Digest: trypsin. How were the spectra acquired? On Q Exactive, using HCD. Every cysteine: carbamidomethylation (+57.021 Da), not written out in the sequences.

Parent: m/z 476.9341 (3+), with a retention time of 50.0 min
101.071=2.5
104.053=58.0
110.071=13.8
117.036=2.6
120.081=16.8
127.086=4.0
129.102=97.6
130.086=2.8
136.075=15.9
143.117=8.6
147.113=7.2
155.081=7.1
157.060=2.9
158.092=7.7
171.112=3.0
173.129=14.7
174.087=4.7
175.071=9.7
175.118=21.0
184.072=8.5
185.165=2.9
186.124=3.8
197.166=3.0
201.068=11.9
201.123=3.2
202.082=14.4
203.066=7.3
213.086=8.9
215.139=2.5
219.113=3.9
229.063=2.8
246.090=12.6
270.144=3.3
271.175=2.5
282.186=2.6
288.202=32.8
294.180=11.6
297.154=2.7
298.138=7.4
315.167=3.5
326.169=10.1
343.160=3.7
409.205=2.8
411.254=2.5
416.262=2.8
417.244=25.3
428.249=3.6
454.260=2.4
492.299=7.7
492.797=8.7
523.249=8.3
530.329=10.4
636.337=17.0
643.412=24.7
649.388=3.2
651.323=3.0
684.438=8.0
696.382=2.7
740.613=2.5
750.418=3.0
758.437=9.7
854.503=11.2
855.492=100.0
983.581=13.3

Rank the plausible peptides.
{"MNSIKPDLIQ[Deamidated]LR": "very strong"}

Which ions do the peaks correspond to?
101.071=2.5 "?"
104.053=58.0 "immonium M"
110.071=13.8 "?"
117.036=2.6 "?"
120.081=16.8 "?"
127.086=4.0 "?"
129.102=97.6 "?"
130.086=2.8 "?"
136.075=15.9 "?"
143.117=8.6 "?"
147.113=7.2 "?"
155.081=7.1 "?"
157.060=2.9 "?"
158.092=7.7 "y1-NH3"
171.112=3.0 "?"
173.129=14.7 "int SI-CO"
174.087=4.7 "int NS-CO"
175.071=9.7 "?"
175.118=21.0 "y1"
184.072=8.5 "int NS-H2O"
185.165=2.9 "?"
186.124=3.8 "?"
197.166=3.0 "?"
201.068=11.9 "?"
201.123=3.2 "int SI"
202.082=14.4 "int NS"
203.066=7.3 "?"
213.086=8.9 "int PD"
215.139=2.5 "?"
219.113=3.9 "?"
229.063=2.8 "b2-NH3"
246.090=12.6 "b2"
270.144=3.3 "?"
271.175=2.5 "y2-NH3"
282.186=2.6 "?"
288.202=32.8 "y2"
294.180=11.6 "?"
297.154=2.7 "int NSI-H2O"
298.138=7.4 "?"
315.167=3.5 "int NSI"
326.169=10.1 "int PDL"
343.160=3.7 "?"
409.205=2.8 "?"
411.254=2.5 "?"
416.262=2.8 "?"
417.244=25.3 "y3"
428.249=3.6 "y7 2+"
454.260=2.4 "?"
492.299=7.7 "y8 2+"
492.797=8.7 "y8 2+ isotope"
523.249=8.3 "?"
530.329=10.4 "y4"
636.337=17.0 "?"
643.412=24.7 "y5"
649.388=3.2 "?"
651.323=3.0 "?"
684.438=8.0 "?"
696.382=2.7 "?"
740.613=2.5 "?"
750.418=3.0 "?"
758.437=9.7 "y6"
854.503=11.2 "?"
855.492=100.0 "y7"
983.581=13.3 "y8"

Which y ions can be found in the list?
y1, y2, y3, y4, y5, y6, y7 and y8.

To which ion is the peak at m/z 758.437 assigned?
Peak m/z 758.437 -> y6: the last 6 residues (DLIQLR), charge 1+.